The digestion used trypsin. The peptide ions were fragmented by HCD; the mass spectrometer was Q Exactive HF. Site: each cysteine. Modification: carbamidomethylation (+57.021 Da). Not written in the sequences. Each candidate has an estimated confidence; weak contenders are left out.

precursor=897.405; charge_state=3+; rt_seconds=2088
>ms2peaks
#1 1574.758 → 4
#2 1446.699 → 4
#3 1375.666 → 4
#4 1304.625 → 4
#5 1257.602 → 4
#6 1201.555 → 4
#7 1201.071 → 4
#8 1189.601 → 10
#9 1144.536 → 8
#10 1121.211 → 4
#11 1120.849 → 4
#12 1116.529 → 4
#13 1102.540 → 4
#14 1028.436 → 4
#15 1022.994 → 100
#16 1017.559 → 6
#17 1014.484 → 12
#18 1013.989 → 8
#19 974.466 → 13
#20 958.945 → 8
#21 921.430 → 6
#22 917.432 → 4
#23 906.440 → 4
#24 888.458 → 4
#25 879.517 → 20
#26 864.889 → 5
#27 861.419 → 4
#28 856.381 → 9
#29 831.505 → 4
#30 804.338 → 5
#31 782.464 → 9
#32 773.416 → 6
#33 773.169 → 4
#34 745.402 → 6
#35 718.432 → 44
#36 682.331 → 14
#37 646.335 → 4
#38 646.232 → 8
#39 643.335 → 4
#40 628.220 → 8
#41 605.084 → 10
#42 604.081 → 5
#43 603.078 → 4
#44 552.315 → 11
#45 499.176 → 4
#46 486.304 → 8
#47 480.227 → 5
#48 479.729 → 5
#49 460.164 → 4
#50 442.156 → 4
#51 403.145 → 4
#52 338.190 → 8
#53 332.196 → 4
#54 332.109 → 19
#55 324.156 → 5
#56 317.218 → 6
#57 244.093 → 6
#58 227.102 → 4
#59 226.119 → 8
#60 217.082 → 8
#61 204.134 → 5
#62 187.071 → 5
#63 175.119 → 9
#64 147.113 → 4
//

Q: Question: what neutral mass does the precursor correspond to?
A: Multiplying (m/z − 1.00728) by 3 gives a neutral mass of 2689.193 Da.

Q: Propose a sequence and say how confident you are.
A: TDDAGGEPPEFGAAADGDADRNMILGK
Confidence: confident, 99%
Other contenders: -

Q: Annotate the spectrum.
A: 147.113: y1; 187.071: internal-DA; 204.134: y2; 217.082: b2; 227.102: internal-EP; 244.093: internal-DAG; 317.218: y3; 324.156: internal-EPP; 332.109: b3; 403.145: b4; 442.156: b5-H2O; 460.164: b5; 499.176: b6-H2O; 628.220: b7-H2O; 646.232: b7; 861.419: y17++; 917.432: y18-NH3++; 974.466: y19++; 1013.989: y20-H2O++; 1014.484: y20-NH3++; 1017.559: y9; 1022.994: y20++; 1144.536: y23++; 1189.601: y11; 1304.625: y12; 1375.666: y13; 1446.699: y14; 1574.758: y16

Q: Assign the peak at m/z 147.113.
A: The ion at m/z 147.113 is y1, corresponding to the last residue (K), charge 1+.

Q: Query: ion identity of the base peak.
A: Peak m/z 1022.994 -> y20++: the last 20 residues (PPEFGAAADGDADRNMILGK), charge 2+.